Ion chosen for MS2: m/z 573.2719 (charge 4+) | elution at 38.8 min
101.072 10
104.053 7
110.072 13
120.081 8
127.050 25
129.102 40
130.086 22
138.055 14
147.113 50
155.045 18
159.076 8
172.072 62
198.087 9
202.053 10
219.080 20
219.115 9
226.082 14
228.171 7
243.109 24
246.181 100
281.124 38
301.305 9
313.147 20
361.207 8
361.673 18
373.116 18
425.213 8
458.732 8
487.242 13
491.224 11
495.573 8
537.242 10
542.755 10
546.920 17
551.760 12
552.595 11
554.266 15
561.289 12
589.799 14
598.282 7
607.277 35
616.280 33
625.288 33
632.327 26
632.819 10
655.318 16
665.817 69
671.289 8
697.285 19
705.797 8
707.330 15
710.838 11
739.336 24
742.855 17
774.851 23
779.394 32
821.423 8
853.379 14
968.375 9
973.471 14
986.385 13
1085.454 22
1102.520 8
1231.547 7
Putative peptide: MRHEAPMQMASAQDARFGQK (high, 90%)
Modifications: none; Chemical formula: C94H152N32O29S3; Calculated mass: 2289.0565 Da; Precursor mass error: +0.9 ppm; Bonds covered: 7 of 19; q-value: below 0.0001; From protein: Ras-related protein Rab-3C (Rab3c, P62823); Precursor neutral mass: 2289.058 Da
Assignments: 101.072: imm(Q) | 104.053: imm(M) | 110.072: imm(H) | 120.081: imm(F) | 129.102: y1-H2O | 130.086: y1-NH3 | 147.113: y1 | 313.147: b5 2+ | 361.673: b6 2+ | 491.224: b8 2+ | 589.799: y11 2+ | 607.277: b5-H2O | 625.288: b5 | 655.318: y12 2+ | 710.838: y13-NH3 2+ | 821.423: y7 | 853.379: b7
Probably co-isolated: GNAM[Oxidation]VEEGHFAAEDVK, 3+, precursor 573.93. Ions: 172.072: b2 | 243.109: b3 | 246.181: y2 | 361.207: y3 | 561.289: y5 | 632.327: y6 | 779.394: y7 | 973.471: y9 | 1102.520: y10

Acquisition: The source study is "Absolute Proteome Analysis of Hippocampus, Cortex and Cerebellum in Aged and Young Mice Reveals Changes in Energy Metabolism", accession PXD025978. The sample under study is from Mus musculus. Sample conditions: strain: C57BL/10J; extract: SDS lysate, MED FASP LysC and trypsin digest. Peptides were generated by digestion with trypsin. Instrument: Q Exactive HF; fragmentation: HCD.